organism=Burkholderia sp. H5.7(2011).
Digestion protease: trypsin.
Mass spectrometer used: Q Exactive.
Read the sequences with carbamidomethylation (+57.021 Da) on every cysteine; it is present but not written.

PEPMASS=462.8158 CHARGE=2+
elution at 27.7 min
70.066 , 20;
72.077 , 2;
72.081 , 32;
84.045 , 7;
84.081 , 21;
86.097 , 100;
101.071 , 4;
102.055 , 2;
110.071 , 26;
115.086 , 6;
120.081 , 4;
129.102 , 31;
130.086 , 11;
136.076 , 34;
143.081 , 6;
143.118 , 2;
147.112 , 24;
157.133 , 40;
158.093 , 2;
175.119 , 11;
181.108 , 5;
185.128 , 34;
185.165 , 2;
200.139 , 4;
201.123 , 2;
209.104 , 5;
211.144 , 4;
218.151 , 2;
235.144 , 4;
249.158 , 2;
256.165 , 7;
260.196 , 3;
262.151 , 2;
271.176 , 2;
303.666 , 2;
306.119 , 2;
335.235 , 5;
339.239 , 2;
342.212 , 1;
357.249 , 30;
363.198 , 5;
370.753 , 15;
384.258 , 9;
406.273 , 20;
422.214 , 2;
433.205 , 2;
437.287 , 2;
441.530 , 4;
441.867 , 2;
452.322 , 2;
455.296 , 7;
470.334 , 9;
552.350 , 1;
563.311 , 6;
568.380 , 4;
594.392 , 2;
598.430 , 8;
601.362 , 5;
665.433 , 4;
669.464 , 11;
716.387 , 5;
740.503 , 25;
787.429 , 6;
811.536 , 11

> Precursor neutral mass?
Result 923.617 Da; calc: (m/z − 1.00728) × 2.

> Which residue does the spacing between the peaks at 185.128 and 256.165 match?
Difference 71.037, in line with alanine (A) (residue mass 71.037).

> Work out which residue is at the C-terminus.
K, that is, lysine.

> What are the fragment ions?
y(1) = 147.112 | y(2) = 260.196 | y(3) = 357.249 | y(4) = 470.334 | y(5) = 598.430 | y(6) = 669.464 | y(6)²⁺ = 335.235 | y(7) = 740.503 | y(7)²⁺ = 370.753 | y(8) = 811.536 | y(8)²⁺ = 406.273 | b(2) = 185.128 | b(3) = 256.165 | b(5) = 455.296 | b(6) = 568.380 | b(7) = 665.433 | y(1)-H2O = 129.102 | y(1)-NH3 = 130.086 | y(3)-H2O = 339.239 | y(4)-H2O = 452.322 | b(5)-H2O = 437.287 | a(2) = 157.133 | int. AA-CO = 115.086 | int. AA = 143.081 | int. AK = 200.139 | int. LP = 211.144 | int. AAK = 271.176 | int. AAAK = 342.212 | int. AAKL = 384.258 | immonium P = 70.066 | immonium K-NH3 = 84.081 | immonium L/I = 86.097

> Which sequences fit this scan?
LAAAKLPLK
Conf.: 99%

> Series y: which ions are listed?
y1, y2, y3, y4, y5, y6, y7 and y8.